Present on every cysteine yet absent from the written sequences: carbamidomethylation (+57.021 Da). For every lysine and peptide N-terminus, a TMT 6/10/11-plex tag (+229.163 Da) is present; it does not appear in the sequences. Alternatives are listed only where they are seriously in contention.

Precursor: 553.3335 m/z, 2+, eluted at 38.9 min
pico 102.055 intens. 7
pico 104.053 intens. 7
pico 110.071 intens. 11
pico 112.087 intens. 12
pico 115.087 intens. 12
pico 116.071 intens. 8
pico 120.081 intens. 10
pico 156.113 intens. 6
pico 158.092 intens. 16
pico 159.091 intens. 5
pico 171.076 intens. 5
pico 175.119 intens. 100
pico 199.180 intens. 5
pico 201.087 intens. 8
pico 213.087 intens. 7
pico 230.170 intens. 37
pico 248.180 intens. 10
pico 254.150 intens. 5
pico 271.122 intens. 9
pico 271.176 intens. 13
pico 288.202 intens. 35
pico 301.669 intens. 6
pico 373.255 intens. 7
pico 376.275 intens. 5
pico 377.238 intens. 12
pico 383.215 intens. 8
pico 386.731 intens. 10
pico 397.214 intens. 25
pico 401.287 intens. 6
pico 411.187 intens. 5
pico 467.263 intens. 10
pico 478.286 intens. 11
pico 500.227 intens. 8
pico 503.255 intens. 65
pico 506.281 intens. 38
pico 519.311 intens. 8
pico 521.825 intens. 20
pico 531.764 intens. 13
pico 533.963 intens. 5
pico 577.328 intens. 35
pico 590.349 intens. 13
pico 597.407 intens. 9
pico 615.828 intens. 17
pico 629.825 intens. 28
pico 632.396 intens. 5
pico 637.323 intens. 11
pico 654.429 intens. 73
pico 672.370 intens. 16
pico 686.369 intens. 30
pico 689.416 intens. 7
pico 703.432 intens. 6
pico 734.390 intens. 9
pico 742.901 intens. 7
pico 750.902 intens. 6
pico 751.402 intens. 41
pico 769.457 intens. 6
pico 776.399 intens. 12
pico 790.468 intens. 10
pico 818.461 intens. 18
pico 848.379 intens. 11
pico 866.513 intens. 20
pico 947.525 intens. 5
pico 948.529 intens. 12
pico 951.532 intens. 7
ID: AAFLGELR
ID confidence: almost certain, 98%
Competing matches: none in contention
Modifications: only the fixed ones
Monoisotopic mass: 1104.6494 Da
Intensity explained: 28%
Cleavages seen: 5 of 7
Residues the ladder does not order: A1-F3
Fragment assignments:
175.119 y1
288.202 y2
519.311 b3
632.396 b4
689.416 b5
818.461 b6
158.092 y1-NH3
271.176 y2-NH3
790.468 a6
102.055 immonium E
112.087 immonium R-NH3
120.081 immonium F
230.170 cleaved tag

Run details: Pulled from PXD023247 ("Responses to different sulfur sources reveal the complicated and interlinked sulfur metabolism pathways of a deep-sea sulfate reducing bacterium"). Sample origin: Oceanidesulfovibrio marinus. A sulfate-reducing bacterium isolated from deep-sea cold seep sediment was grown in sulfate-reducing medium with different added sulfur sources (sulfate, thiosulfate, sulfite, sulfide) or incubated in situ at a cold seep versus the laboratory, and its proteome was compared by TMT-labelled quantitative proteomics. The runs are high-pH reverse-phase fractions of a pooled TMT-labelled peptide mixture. Sample details: run type: fraction series; strain: CS1; material: cells. The peptides come from proteins digested with trypsin. Acquired on Q Exactive Plus with HCD.